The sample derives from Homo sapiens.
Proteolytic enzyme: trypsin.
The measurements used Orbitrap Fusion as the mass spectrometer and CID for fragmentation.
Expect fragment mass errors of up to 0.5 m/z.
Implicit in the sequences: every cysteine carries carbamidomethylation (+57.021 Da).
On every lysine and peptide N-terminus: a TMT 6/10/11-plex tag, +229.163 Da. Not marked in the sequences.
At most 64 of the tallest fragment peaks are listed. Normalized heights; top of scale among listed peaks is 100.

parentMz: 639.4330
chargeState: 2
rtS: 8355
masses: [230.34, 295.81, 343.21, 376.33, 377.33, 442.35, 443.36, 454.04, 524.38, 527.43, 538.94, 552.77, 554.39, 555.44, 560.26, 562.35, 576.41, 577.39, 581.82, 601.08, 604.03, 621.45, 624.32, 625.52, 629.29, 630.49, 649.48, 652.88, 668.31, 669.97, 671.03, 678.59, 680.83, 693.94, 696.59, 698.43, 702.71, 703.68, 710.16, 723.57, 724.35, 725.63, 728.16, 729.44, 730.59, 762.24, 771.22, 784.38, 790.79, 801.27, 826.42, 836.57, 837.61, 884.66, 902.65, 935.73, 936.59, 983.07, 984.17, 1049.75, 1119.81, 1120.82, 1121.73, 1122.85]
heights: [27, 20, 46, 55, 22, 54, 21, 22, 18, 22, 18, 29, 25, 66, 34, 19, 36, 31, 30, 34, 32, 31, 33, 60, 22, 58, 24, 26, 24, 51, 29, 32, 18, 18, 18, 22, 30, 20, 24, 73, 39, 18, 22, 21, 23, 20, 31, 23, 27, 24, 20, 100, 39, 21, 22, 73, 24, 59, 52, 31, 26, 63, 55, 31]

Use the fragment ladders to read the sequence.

The precursor's neutral mass is 1276.851 Da, given m/z 639.4330 and charge 2+.

The y ladder begins at 19.018 (water plus a proton) and is read from the C-terminus:
y1 376.33: +357.31 = K(+229.16)
y3 576.41: +200.08 = a gap, perhaps A + E, or L/I + S, or T + V
y4 723.57: +147.16 = F
y5 836.57: +113.00 = L/I
y6 935.73: +99.16 = V
Difference between MH+ and the last y ion: 342.13 = L/I with the terminal +229.16

b ladder (N-terminus first), start = proton (1.007):
b1 343.21: +342.20 = L/I with the terminal +229.16
b2 442.35: +99.14 = V
b3 555.44: +113.09 = L/I
b 902.65: +347.21 = an unassigned stretch
From the last b ion up to MH+ less water: 357.20 = K(+229.16)

Combined: LVLF<gap 200.08>K. These steps give only the mass of each gap. Read L as L or I.

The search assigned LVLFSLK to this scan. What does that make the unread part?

The gap of 200.08 is SL, calculated 200.116.
Total: 1276.852 Da calculated, 1276.851 Da from the precursor.

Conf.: 95%
Annotation: 343.21 is b1, 376.33 is y1, 442.35 is b2, 443.36 is b2 13C, 527.43 is a3, 555.44 is b3, 576.41 is y3, 630.49 is prec-H2O 2+, 723.57 is y4, 836.57 is y5, 837.61 is y5 13C, 884.66 is b6-H2O, 902.65 is b6, 935.73 is y6, 936.59 is y6 13C